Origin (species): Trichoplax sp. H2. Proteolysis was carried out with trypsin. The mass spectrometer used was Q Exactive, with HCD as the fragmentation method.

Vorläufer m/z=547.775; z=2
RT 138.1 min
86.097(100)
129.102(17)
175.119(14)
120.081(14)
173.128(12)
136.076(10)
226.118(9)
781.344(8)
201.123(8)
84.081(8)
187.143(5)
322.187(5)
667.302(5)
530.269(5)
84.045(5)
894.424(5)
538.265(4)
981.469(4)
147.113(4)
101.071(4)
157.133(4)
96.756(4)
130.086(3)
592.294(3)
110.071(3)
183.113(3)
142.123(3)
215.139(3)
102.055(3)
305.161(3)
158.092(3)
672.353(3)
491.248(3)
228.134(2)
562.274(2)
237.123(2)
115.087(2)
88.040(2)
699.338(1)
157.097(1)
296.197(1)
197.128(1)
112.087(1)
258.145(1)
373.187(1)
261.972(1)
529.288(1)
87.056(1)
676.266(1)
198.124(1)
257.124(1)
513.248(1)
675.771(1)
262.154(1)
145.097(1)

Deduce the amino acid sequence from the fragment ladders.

Precursor at m/z 547.775 and 2+, hence neutral mass 1093.535 Da.

In the y series, reading runs from the C-terminus and begins at water plus a proton (19.018):
y1 175.119: +156.101 = R
y2 322.187: +147.068 = F
y4 538.265: +216.078 = a gap that may be D + T, or E + S (this step gives no order)
y5 667.302: +129.037 = E
y6 781.344: +114.042 = N
y7 894.424: +113.080 = L/I
y8 981.469: +87.045 = S
Last y ion to whole peptide (MH+): 113.07 = L/I

Partial sequence: LSLNE{216.078}FR. L = Leu or Ile.

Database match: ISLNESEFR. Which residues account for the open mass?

Gap 216.078 -> SE (216.075)
Calculated mass 1093.540 Da; observed 1093.535 Da.

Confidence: high, 99%
Interpreted peaks: y1 = 175.119; y2 = 322.187; y4 = 538.265; y5 = 667.302; y6 = 781.344; y7 = 894.424; y8 = 981.469; b2 = 201.123; y1-NH3 = 158.092; y2-NH3 = 305.161; b2-H2O = 183.113; b3-H2O = 296.197; a2 = 173.128; internal LN = 228.134; imm(E-H2O) = 84.045; imm(L/I) = 86.097; imm(N) = 87.056; imm(E) = 102.055; imm(R-NH3) = 112.087; imm(F) = 120.081